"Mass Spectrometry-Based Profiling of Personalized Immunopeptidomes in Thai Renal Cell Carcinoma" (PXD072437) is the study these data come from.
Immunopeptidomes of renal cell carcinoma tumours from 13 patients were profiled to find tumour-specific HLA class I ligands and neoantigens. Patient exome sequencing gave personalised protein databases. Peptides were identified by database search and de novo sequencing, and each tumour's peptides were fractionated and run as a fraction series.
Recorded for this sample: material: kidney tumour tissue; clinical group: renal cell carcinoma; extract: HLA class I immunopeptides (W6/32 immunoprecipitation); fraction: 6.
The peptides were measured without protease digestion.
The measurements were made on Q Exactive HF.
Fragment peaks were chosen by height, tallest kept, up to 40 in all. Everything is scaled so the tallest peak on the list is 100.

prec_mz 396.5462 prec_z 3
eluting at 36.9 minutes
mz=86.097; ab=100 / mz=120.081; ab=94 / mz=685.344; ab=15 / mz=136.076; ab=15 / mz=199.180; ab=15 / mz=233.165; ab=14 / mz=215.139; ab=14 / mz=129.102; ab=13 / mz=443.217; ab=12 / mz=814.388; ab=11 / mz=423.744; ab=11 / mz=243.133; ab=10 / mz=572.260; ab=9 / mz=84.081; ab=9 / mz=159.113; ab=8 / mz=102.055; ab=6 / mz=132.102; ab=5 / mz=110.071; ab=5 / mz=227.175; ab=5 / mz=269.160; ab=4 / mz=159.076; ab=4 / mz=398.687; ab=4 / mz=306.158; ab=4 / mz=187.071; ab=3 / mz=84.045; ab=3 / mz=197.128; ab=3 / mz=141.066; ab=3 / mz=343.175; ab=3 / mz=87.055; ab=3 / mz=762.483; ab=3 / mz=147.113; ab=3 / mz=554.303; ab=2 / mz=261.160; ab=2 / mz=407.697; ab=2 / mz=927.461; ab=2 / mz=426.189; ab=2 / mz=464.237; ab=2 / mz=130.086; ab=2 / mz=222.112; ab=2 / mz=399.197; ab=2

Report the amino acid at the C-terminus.
That is methionine (M).

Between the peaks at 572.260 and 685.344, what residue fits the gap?
The match is leucine or isoleucine (L/I): gap 113.084, residue mass 113.084.

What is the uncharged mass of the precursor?
Using (m/z − 1.00728) × 3, the mass is 1186.617 Da.

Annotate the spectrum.
86.097 (Imm-L/I) | 120.081 (Imm-F) | 685.344 (y5) | 199.180 (internal LL-CO) | 233.165 (a2) | 215.139 (internal LE-CO) | 443.217 (y3) | 814.388 (y6) | 243.133 (internal LE) | 572.260 (y4) | 102.055 (Imm-E) | 110.071 (Imm-H) | 227.175 (internal LL) | 398.687 (y6-H2O++) | 306.158 (y2) | 84.045 (Imm-E-H2O) | 343.175 (y5++) | 261.160 (b2) | 407.697 (y6++) | 927.461 (y7) | 426.189 (y3-NH3) | 464.237 (y7++) | 222.112 (y3++)

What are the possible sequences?
FLLELEHRM - 99%

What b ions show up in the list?
b2.

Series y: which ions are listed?
y2, y3, y4, y5, y6 and y7.

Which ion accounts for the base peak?
The peak at m/z 86.097 belongs to Imm-L/I, i.e. the immonium ion of leucine or isoleucine.